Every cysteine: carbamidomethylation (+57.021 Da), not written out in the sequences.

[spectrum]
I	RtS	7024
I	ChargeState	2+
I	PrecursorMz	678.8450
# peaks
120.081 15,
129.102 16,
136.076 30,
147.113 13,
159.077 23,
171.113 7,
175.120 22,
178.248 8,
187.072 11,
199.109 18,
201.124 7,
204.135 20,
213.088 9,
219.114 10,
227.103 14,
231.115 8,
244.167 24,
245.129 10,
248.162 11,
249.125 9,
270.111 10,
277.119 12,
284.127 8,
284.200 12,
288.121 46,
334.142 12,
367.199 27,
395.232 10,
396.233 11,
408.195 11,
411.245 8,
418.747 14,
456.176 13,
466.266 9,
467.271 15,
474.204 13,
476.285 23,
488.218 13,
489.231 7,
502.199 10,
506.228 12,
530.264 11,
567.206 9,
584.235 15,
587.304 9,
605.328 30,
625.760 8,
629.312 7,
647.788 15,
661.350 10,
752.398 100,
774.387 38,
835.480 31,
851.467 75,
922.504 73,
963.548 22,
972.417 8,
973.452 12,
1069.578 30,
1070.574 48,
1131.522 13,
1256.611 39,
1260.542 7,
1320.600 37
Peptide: TGEFAVFETTVR (high, 99%)
Molecular formula: C61H93N15O20
Error: +2.4 ppm
Matched intensity: 39%
Bond coverage: 8 of 11
Source protein: Muscle M-line assembly protein unc-89 (unc-89, O01761)
Position in protein: 959-970
Organism: Caenorhabditis elegans
Ion assignments:
imm. F: 120.081
b2: 159.077
y1: 175.120
b3-18: 270.111
b3: 288.121
internal GEF: 334.142
y4: 476.285
b5-18: 488.218
b5: 506.228
y5: 605.328
y6: 752.398
y7: 851.467
y8: 922.504
y9: 1069.578

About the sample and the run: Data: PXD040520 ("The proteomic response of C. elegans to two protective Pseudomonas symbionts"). organism=Caenorhabditis elegans. Conditions of this sample: material: whole body; genotype: wild type; treatment: Pseudomonas lurida MYb11; time: 12 h post L4 (young adult); medium: peptone-free medium plates. The proteins were cleaved with trypsin. Tandem mass spectra were obtained on Orbitrap Fusion Lumos by means of HCD fragmentation.